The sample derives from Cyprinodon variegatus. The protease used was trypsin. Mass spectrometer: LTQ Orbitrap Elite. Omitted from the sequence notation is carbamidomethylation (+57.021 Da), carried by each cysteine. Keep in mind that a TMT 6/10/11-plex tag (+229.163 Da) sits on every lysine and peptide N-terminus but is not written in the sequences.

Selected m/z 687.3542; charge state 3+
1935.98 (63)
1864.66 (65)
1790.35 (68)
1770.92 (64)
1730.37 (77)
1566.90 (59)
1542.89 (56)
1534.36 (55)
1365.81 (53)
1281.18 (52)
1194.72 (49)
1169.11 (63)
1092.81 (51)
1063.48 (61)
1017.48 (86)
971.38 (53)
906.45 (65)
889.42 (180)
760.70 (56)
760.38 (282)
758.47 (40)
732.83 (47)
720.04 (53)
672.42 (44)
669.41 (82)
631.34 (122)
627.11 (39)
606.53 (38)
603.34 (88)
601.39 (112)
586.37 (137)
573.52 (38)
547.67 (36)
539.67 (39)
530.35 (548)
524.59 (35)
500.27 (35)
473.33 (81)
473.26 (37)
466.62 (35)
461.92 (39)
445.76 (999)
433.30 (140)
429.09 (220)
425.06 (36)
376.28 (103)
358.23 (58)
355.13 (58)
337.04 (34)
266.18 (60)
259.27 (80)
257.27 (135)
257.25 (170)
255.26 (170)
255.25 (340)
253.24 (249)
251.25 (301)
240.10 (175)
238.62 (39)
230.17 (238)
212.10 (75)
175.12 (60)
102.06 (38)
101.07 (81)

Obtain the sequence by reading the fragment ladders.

The precursor is at m/z 687.3542, its charge is 3+, and its neutral mass is 2059.041 Da.

The y ions, taken from the C-terminus, build up from water plus a proton (19.018):
y1 376.28: +357.26 = K(+229.16)
y2 433.30: +57.02 = G
y3 530.35: +97.05 = P
y4 601.39: +71.04 = A
y5 672.42: +71.03 = A
What is left from the last y ion to MH+: 1387.63 = a gap, left open

Take a proton (1.007) as the start and read the b series from the N-terminus:
b1 358.23: +357.22 = Q with the terminal +229.16
b3 631.34: +273.11 = tentatively C(+57.02) + L/I, or S + W, order unknown
b4 760.38: +129.04 = E
b5 889.42: +129.04 = E
b6 1017.48: +128.06 = Q

Given the precursor mass, the b ion at 1017.48 and the y ion at 672.42 break bonds that are 371.16 apart: a gap, left open

Combined: Q[273.11 Da]EEQ[371.16 Da]AAPGK. These steps give only the mass of each gap.

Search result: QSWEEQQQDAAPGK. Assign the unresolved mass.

273.11 = SW (calculated 273.111)
371.16 = QQD (calculated 371.144)
Total: 2059.038 Da calculated, 2059.041 Da from the precursor.

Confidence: very high
Peak annotations: [(376.28, "y1"), (433.30, "y2"), (530.35, "y3"), (601.39, "y4"), (672.42, "y5"), (358.23, "b1"), (631.34, "b3"), (760.38, "b4"), (889.42, "b5"), (1017.48, "b6"), (603.34, "a3"), (101.07, "imm. Q"), (102.06, "imm. E"), (230.17, "intact tag")]